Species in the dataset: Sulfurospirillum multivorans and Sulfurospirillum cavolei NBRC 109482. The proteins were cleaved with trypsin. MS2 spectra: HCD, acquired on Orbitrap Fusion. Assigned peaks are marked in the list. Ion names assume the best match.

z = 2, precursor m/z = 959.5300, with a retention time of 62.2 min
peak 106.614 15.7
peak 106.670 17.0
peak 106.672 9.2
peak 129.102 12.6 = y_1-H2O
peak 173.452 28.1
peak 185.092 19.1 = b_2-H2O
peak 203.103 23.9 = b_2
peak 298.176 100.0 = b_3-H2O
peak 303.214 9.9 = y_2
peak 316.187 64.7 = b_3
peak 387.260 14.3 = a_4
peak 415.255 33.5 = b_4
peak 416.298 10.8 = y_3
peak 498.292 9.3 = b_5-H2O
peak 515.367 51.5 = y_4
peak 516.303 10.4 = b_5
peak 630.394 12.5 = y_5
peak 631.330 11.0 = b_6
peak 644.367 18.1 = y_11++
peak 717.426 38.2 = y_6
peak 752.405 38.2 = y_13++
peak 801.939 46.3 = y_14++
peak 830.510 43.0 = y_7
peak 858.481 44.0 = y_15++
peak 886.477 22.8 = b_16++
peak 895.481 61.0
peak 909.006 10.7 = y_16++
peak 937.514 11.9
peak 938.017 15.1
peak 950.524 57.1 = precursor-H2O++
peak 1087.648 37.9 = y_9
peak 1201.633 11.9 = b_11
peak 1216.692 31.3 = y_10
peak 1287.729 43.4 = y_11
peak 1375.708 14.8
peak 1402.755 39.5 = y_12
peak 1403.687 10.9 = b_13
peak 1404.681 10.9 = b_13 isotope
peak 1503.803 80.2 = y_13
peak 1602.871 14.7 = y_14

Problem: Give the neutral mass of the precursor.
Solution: The calculation (m/z − 1.00728) × 2 returns 1917.045 Da.

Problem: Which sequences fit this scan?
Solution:
1. TTLVTDAEEKLSDVLRK, confident, 99%

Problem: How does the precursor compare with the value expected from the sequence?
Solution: The error is +1.9 ppm, given a calculated m/z of 959.5282.